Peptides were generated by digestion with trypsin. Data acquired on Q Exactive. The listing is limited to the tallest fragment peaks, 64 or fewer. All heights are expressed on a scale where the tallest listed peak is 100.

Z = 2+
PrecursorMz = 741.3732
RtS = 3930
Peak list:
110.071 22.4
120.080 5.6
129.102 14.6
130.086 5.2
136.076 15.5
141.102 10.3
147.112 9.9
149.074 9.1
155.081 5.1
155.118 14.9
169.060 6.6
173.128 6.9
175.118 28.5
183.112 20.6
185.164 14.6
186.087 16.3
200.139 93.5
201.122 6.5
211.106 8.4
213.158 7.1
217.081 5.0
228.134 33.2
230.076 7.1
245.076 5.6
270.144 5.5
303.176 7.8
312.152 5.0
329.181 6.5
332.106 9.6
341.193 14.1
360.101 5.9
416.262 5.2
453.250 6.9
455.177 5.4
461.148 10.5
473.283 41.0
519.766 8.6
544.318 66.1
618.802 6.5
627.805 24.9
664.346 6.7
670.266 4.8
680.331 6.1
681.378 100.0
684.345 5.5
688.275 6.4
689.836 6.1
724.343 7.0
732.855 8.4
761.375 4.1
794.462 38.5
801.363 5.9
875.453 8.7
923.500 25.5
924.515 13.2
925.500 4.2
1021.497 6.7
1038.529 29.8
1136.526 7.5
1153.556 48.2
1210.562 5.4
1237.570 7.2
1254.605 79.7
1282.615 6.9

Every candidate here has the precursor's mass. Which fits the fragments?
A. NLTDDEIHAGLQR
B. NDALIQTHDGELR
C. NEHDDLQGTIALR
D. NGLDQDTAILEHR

It is A, NLTDDEIHAGLQR. Tally of matched b and y ions: 19 for A, 3 for B, 2 for C and 2 for D.

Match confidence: 99%
Matched peaks: H immonium 110.071 | y1 175.118 | a2 200.139 | b2-NH3 211.106 | int(TD) 217.081 | b2 228.134 | int(DE) 245.076 | y2 303.176 | b3-NH3 312.152 | b3 329.181 | int(TDD) 332.106 | y6++ 341.193 | int(DDE) 360.101 | y3 416.262 | y8-H2O++ 453.250 | int(TDDE) 461.148 | y4 473.283 | y9++ 519.766 | y5 544.318 | y11-H2O++ 618.802 | y11++ 627.805 | y6-NH3 664.346 | b6-H2O 670.266 | y6 681.378 | y12++ 684.345 | b6 688.275 | precursor-NH3++ 732.855 | y7 794.462 | b7 801.363 | y8 923.500 | y9-NH3 1021.497 | y9 1038.529 | y10-NH3 1136.526 | y10 1153.556 | y11-NH3 1237.570 | y11 1254.605